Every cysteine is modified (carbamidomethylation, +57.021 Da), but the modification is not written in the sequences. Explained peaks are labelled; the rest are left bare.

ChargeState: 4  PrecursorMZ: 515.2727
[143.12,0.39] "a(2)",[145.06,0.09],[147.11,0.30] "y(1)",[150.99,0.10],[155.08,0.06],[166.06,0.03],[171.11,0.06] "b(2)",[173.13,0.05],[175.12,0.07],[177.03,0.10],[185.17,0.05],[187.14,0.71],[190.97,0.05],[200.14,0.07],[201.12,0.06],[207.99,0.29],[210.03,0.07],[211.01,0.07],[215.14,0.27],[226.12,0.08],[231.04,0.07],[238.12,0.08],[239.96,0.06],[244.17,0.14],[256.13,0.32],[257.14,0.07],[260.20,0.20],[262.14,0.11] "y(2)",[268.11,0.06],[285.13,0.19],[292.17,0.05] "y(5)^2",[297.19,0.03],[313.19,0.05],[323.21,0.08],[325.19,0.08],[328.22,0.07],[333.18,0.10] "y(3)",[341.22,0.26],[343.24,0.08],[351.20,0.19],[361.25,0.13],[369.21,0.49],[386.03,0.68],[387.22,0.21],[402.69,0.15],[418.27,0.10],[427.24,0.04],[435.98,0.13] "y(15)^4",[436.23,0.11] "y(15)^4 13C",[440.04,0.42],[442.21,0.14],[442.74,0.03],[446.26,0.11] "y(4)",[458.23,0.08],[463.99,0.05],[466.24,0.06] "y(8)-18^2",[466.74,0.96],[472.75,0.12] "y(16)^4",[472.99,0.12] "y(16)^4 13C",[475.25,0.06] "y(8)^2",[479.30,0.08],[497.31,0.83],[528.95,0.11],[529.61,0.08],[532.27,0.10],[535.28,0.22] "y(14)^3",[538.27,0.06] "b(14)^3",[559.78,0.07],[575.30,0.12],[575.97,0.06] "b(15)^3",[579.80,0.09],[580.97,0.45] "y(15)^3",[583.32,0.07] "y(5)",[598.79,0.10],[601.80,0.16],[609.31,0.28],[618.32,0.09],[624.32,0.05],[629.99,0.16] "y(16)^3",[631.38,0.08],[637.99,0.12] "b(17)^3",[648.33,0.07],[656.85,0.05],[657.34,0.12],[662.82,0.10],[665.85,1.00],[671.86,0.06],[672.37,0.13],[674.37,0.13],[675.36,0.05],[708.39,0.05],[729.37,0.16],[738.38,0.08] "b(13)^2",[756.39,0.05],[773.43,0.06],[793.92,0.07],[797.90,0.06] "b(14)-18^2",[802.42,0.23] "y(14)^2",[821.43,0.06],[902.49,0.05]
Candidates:
- GLFHGLARQETHQHLADK, confident, 99%
Modifications: none | Calculated monoisotopic mass: 2057.0555 Da | Precursor error: +3.0 ppm | Share of listed intensity explained: 21% | Backbone bonds with an ion: 9 of 17 | Stretches of unproven order: G1-L2, G5-E10, T11-Q13

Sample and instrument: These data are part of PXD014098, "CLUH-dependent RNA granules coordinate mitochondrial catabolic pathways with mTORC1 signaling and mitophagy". The analysed material came from Mus musculus. Conditions of this sample: material: primary hepatocytes; genotype: liver-specific Cluh knockout. enzyme=trypsin. Mass spectrometer Q Exactive, fragmentation HCD.